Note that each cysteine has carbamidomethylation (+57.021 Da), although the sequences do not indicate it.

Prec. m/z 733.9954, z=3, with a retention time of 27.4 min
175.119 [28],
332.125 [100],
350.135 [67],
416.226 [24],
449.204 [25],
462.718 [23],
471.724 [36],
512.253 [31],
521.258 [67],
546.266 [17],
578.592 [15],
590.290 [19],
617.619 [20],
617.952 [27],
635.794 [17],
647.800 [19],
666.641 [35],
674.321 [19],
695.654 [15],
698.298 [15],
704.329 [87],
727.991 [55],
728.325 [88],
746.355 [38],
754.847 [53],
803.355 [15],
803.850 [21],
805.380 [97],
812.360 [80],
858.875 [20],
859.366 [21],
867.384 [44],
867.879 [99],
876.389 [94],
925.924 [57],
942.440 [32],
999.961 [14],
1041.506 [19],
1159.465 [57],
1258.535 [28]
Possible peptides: {"DSFVQDTHNDVHTNSSPSGR": "99%"}
Modifications: none; Calculated monoisotopic mass: 2198.9577 Da; Precursor error: +3.0 ppm; Intensity explained: 90%; Cleavages seen: 14 of 19; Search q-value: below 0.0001; Observed mass: 2198.964 Da
Peak assignments: 175.12 (y1+), 332.13 (b3-H2O+), 350.14 (b3+), 416.23 (y4+), 449.20 (b4+), 462.72 (y9-H2O++), 471.72 (y9++), 512.25 (y10-H2O++), 521.26 (y10++), 590.29 (y6+), 617.62 (y17+++), 617.95 (y17+++ isotope), 635.79 (y12++), 666.64 (y18+++), 695.65 (y19+++), 698.30 (b12++), 704.33 (y7+), 727.99 (precursor-H2O+++), 728.33 (precursor-NH3+++), 754.85 (y14++), 803.36 (y15-H2O++), 803.85 (y15-NH3++), 805.38 (y8+), 812.36 (y15++), 867.38 (y16-H2O++), 867.88 (y16-NH3++), 876.39 (y16++), 925.92 (y17++), 942.44 (y9+), 1041.51 (y10+), 1159.47 (b10+), 1258.54 (b11+)

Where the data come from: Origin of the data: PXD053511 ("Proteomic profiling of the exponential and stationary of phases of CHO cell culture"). Sampled organism(s): Cricetulus griseus. Sample details: strain: CHO-K1GS (non-antibody producing); material: cell pellet; medium: CD FortiCHO with 4 mM L-glutamine; treatment: cycloheximide before harvest; dose: 100 µg/ml for 5 min; time: 96 h (exponential phase). The enzyme used for digestion was trypsin. Fragmentation by HCD; spectra measured on Orbitrap Eclipse.